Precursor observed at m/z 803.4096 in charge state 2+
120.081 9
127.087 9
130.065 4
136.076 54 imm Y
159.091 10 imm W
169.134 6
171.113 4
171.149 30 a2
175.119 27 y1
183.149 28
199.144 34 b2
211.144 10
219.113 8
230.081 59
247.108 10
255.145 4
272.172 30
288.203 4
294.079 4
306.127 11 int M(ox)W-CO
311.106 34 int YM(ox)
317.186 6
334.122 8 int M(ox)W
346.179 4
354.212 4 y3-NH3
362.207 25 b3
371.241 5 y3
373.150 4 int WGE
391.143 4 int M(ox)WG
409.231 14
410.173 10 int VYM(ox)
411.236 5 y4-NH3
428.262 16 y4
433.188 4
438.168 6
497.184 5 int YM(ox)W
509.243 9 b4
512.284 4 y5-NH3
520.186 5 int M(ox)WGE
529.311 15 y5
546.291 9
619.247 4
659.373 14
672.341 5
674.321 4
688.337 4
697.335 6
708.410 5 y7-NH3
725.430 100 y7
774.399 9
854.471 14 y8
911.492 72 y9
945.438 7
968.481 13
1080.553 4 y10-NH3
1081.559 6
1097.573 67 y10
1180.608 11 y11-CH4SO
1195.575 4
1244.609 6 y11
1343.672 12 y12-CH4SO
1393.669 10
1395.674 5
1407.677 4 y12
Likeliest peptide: VVYM(ox)WGEPVTGPVR
Match confidence: 98%
Formula: C74H112N18O20S | Theoretical neutral mass: 1604.8021 Da | Precursor mass error: +1.6 ppm | Intensity explained: 66% | Bonds covered: 10 of 13 | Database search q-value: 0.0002 | Organism: Salpingoeca rosetta | Precursor neutral mass: 1604.805 Da | Order not shown by the fragments: P8-V9, P12-V13

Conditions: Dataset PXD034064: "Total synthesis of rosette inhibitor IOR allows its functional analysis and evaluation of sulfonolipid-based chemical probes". The sample was digested using trypsin.